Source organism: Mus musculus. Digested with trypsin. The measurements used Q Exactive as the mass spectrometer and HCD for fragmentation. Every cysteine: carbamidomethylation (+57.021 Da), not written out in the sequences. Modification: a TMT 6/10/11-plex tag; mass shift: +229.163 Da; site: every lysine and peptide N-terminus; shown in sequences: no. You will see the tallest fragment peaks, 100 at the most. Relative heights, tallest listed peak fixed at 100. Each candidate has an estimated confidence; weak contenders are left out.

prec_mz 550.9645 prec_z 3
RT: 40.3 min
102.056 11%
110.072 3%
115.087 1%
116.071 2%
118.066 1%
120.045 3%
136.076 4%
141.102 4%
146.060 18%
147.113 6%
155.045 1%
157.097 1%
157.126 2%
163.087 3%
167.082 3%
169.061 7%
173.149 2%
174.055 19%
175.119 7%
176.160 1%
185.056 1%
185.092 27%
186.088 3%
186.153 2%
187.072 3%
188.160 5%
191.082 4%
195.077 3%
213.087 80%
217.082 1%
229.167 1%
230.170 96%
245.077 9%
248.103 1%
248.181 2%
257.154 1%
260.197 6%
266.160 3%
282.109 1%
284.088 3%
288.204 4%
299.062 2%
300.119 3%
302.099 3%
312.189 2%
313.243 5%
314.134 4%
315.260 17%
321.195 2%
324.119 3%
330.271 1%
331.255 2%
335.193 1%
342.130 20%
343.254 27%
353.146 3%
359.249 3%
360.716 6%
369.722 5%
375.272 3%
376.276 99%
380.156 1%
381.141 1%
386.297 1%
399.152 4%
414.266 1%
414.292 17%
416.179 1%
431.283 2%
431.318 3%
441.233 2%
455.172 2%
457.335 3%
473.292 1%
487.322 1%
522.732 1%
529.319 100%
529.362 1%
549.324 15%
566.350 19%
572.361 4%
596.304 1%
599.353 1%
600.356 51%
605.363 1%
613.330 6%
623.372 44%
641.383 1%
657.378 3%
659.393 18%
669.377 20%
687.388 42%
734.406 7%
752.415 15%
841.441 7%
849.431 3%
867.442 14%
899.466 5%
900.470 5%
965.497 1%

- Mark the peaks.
  y1 376.276; y2 566.350; y3 623.372; y3^2 312.189; y4 752.415; y5 867.442; b1 343.254; b2 414.292; b3 529.319; b4 600.356; b5 687.388; b7 899.466; y1-NH3 359.249; y2-NH3 549.324; y3-H2O 605.363; y4-H2O 734.406; y5-H2O 849.431; b5-H2O 669.377; a1 315.260; a2 386.297; a4 572.361; a5 659.393; SP-CO internal 157.097; SP-H2O internal 167.082; SP internal 185.092; AD internal 187.072; PD internal 213.087; DE-CO internal 217.082; DE internal 245.077; GW[Trp->Kynurenin] internal 248.103; SPD-H2O internal 282.109; DEG-H2O internal 284.088; SPD internal 300.119; DEG internal 302.099; PDE-H2O internal 324.119; PDE internal 342.130; PDEG internal 399.152; immonium E 102.056; whole tag 230.170; b7 M+1 900.470

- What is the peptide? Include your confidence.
  IADASPDEGW[Trp->Kynurenin]K (90%)

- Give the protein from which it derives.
  Titin (Ttn, A2ASS6), residues 20328 to 20338.

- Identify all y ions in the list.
  y1, y2, y3, y4 and y5.

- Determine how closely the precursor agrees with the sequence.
  The calculated m/z is 550.9628, so the error is +3.0 ppm.